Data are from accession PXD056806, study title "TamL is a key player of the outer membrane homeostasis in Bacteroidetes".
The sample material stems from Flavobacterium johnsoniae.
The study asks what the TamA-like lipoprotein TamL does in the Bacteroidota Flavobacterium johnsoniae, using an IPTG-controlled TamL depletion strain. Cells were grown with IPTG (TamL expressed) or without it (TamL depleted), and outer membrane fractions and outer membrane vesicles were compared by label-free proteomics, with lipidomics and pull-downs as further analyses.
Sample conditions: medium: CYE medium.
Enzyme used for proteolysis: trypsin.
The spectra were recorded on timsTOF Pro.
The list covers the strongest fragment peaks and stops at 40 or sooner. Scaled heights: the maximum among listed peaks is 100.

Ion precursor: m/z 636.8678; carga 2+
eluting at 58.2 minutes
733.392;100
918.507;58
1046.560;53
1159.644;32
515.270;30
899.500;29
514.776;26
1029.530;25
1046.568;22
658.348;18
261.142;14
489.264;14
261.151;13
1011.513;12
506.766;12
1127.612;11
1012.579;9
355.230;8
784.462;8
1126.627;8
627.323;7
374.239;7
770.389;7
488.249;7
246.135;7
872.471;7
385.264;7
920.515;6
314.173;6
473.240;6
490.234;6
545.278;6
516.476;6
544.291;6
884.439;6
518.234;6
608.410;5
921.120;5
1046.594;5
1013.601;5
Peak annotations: 261.15 = y2 | 374.24 = y3 | 489.26 = y4 | 733.39 = y6 | 918.51 = y8 | 1046.56 = y9 | 1159.64 = y10 | 355.23 = b3 | 784.46 = b7 | 899.50 = b8 | 1012.58 = b9 | 1126.63 = b10 | 1029.53 = y9-NH3 | 514.78 = y9-H2O^2+ | 515.27 = y9-NH3^2+ | 473.24 = int PFDI | 488.25 = int KPFD
Proposed peptide: LIQGKPFDINK [firm]
PTMs: none
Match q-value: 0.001
Species: Flavobacterium johnsoniae
Precursor neutral mass: 1271.721 Da
Termini: one end was not made by the enzyme